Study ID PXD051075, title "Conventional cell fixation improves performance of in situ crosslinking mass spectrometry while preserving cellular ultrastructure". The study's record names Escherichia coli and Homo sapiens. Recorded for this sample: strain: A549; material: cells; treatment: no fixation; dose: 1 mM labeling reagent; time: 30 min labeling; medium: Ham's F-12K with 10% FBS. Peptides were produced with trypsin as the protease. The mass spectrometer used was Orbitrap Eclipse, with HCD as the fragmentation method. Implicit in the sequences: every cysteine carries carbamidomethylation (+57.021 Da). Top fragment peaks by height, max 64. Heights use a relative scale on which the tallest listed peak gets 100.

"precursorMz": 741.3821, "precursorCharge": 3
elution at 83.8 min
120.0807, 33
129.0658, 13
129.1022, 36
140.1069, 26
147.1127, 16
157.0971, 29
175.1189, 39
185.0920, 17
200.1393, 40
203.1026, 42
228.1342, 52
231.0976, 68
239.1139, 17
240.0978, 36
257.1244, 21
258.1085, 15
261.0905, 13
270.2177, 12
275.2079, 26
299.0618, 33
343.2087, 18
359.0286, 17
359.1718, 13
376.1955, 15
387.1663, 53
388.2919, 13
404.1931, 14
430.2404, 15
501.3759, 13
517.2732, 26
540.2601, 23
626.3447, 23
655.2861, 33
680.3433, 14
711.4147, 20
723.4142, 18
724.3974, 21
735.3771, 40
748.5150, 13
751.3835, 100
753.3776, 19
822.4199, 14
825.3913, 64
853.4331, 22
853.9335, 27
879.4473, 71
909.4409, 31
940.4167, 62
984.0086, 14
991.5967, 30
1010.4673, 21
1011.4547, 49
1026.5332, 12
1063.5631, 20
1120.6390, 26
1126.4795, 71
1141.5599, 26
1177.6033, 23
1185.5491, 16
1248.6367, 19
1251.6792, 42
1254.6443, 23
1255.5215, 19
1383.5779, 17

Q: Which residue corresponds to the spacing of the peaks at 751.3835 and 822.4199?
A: Subtraction gives 71.0364, which matches the residue mass of alanine (A) (71.0371).

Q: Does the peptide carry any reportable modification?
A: Yes. Present: propionylation on K11.

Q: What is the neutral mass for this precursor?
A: The expression (m/z − 1.00728) × 3 evaluates to 2221.124 Da.

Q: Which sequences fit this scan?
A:
  QQFLSLEQANK(prop)GAPHSSPAR (0.90)

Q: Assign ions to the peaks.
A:
| m/z | ion |
|---|---|
| 751.3835 | y7 |
| 879.4473 | y9 |
| 387.1663 | b3-NH3 |
| 735.3771 | parent-H2O+++ |
| 175.1189 | y1 |
| 240.0978 | b2-NH3 |
| 120.0807 | imm. F |
| 853.9335 | b15++ isotope |
| 517.2732 | b4 |
| 1141.5599 | b10-H2O |
| 1177.6033 | y11 |
| 853.4331 | b15++ |
| 257.1244 | b2 |
| 1063.5631 | y10 |
| 753.3776 | y14++ |
| 1248.6367 | y12 |
| 343.2087 | y3 |
| 239.1139 | b2-H2O |
| 376.1955 | y7++ |
| 430.2404 | y4 |
| 404.1931 | b3 |
| 822.4199 | y8 |
| 680.3433 | y13-NH3++ |

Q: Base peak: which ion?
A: m/z 751.3835 is labelled y7, which refers to the last 7 residues (PHSSPAR), charge 1+.